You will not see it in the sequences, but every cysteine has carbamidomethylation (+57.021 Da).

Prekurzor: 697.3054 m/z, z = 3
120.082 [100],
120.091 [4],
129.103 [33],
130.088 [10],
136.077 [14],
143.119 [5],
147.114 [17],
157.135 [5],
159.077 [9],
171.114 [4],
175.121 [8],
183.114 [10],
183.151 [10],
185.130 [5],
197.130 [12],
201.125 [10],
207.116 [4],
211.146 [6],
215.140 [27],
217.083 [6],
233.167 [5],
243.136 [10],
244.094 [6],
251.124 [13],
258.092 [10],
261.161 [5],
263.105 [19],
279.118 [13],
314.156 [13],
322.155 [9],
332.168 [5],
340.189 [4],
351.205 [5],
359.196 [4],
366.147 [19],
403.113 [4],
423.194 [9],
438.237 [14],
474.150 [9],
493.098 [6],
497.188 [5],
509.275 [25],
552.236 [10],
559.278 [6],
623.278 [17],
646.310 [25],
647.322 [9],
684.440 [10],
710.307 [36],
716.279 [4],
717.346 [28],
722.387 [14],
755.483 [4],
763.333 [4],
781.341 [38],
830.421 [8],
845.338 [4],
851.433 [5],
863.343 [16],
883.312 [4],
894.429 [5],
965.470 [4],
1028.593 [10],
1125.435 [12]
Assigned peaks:
120.082 → imm. F
129.103 → y1-H2O
130.088 → y1-NH3
147.114 → y1
157.135 → LA-CO internal
159.077 → AS internal
185.130 → LA internal
215.140 → a2
243.136 → b2
244.094 → AGD internal
263.105 → DF internal
359.196 → y3-CH4SO
403.113 → GDDD internal
423.194 → y3
552.236 → y4
559.278 → y5-CH4SO
623.278 → y5
646.310 → y6-CH4SO
710.307 → y6
716.279 → b7
717.346 → y7-CH4SO
763.333 → y7-H2O
781.341 → y7
845.338 → b8-H2O
863.343 → b8
894.429 → y8
965.470 → y9
1125.435 → b10
Likeliest peptide: ELAGDDDFFDALASAEM(ox)EK
Reliability: very strong
Could also be: nothing close
Formula: C89H132N20O36S
Monoisotopic mass: 2088.8834 Da
Mass error: +5.3 ppm
Bonds covered: 11 of 18

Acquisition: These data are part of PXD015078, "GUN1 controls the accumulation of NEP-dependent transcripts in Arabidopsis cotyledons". The sample derives from Arabidopsis thaliana. Sample conditions: strain: Col-0; genotype: wild type; material: seedlings (cotyledons); treatment: lincomycin; time: 6 days after sowing; extract: soluble protein fraction. enzyme=trypsin. Instrument used: Q Exactive.